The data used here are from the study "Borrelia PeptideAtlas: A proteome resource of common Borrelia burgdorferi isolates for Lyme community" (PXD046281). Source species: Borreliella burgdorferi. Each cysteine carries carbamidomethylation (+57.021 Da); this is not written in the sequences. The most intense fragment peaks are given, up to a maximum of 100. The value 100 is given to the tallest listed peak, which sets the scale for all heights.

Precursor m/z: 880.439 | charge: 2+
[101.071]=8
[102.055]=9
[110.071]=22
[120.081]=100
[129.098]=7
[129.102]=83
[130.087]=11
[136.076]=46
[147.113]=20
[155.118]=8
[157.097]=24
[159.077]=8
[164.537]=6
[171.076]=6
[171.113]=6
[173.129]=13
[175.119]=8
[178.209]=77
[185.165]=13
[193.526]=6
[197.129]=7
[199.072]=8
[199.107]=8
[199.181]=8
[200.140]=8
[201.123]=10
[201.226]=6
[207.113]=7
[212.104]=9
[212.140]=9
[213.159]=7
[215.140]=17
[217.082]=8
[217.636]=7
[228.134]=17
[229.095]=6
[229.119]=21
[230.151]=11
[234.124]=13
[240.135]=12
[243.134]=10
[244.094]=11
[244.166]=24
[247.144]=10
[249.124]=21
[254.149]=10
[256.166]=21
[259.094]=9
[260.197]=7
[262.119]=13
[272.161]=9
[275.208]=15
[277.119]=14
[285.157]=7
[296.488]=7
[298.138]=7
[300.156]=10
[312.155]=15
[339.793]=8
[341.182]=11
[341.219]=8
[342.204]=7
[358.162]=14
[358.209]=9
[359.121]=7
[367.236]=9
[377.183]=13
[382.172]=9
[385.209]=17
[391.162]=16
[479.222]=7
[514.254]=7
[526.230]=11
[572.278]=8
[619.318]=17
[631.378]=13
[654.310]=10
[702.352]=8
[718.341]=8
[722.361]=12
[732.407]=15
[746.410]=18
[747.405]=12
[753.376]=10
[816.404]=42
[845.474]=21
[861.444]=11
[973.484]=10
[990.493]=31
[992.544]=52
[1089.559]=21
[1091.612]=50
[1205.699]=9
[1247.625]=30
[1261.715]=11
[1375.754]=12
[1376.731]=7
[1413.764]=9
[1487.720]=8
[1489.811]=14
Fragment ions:
ion	m/z
y1	147.113
y2	244.166
y3	358.209
y5	619.318
y6	732.407
y7	861.444
y8	990.493
y9	1089.559
y11	1247.625
y1-H2O	129.102
y1-NH3	130.087
y3-NH3	341.182
y13-H2O	1487.720
internal VEE	358.162
E immonium	102.055
F immonium	120.081
Leading candidate: (+42.01)-IVEEGTVEEIFNNPK
Estimated confidence: 99%
Formula: C78H122N18O28 | Explained intensity: 27% | Residues whose order the peaks leave open: I1-E4, G5-T6, F11-N12